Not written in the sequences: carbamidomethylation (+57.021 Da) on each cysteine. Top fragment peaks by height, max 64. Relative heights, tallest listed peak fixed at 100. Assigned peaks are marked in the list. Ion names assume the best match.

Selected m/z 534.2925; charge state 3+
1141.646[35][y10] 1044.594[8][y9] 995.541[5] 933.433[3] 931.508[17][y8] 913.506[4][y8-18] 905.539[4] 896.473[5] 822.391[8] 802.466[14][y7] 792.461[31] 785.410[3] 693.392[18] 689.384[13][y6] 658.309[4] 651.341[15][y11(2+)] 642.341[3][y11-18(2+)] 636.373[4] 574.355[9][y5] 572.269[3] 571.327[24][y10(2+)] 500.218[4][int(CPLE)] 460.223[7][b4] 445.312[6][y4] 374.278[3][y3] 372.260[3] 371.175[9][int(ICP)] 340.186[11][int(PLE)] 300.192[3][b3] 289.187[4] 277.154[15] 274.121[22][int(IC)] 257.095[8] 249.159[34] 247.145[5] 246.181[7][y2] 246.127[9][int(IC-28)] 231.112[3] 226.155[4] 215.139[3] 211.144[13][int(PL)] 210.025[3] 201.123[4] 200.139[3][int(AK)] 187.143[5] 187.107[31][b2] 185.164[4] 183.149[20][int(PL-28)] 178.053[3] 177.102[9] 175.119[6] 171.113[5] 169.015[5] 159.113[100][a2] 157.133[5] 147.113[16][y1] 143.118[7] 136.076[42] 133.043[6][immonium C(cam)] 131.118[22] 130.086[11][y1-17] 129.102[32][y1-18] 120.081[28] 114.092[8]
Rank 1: SVICPLELDEAKVK
Match confidence: 0.99
Theoretical neutral mass: 1599.8542 Da | Error: +0.9 ppm | Explained intensity: 59% | Bonds covered: 12 of 13 | Order not shown by the fragments: S1-V2

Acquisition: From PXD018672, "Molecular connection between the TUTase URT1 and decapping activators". The analysed material came from Arabidopsis thaliana.